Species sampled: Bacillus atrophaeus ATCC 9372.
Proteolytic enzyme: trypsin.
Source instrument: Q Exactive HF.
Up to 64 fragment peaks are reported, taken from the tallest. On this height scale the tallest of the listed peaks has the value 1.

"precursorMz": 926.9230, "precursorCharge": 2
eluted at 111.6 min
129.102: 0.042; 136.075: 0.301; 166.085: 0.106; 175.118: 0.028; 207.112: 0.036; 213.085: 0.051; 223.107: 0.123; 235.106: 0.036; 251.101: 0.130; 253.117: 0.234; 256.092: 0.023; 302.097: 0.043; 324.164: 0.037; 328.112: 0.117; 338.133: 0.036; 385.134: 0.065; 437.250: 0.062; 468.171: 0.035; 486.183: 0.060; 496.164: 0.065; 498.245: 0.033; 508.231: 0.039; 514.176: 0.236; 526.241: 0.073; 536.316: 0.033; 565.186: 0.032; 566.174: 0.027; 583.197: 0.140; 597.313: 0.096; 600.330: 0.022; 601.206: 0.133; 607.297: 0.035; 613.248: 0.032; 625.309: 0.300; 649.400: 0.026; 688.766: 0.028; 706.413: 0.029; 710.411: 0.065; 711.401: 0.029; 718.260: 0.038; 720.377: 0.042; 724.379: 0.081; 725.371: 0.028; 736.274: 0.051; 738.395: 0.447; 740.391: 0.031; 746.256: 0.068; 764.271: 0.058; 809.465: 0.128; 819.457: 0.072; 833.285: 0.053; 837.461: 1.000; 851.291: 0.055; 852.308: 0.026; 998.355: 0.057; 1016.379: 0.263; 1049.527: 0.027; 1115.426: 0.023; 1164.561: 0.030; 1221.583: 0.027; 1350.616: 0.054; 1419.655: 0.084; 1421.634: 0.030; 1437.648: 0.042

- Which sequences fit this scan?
  1) GMLSHVLVPDDGESYSF - very high

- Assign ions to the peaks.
  166.085 is y1, 253.117 is y2, 1016.379 is y9, 526.241 is b5, 625.309 is b6, 738.395 is b7, 837.461 is b8, 1049.527 is b10, 1164.561 is b11, 1221.583 is b12, 1350.616 is b13, 1437.648 is b14, 235.106 is y2-18, 998.355 is y9-18, 508.231 is b5-18, 607.297 is b6-18, 720.377 is b7-18, 819.457 is b8-18, 1419.655 is b14-18, 498.245 is a5, 597.313 is a6, 809.465 is a8, 213.085 is int PD, 223.107 is int SY-28, 251.101 is int SY, 302.097 is int DGE, 324.164 is int SHV, 328.112 is int PDD, 338.133 is int SYS, 385.134 is int PDDG, 437.250 is int LSHV, 514.176 is int PDDGE, 601.206 is int PDDGES, 136.075 is immonium Y

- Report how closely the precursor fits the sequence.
  Compared with the calculated m/z (926.9247), the error amounts to -1.9 ppm.

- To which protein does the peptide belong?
  Beta-lactamase (BATR1942_00315, A0ABM5LT42), residues 237 to 253.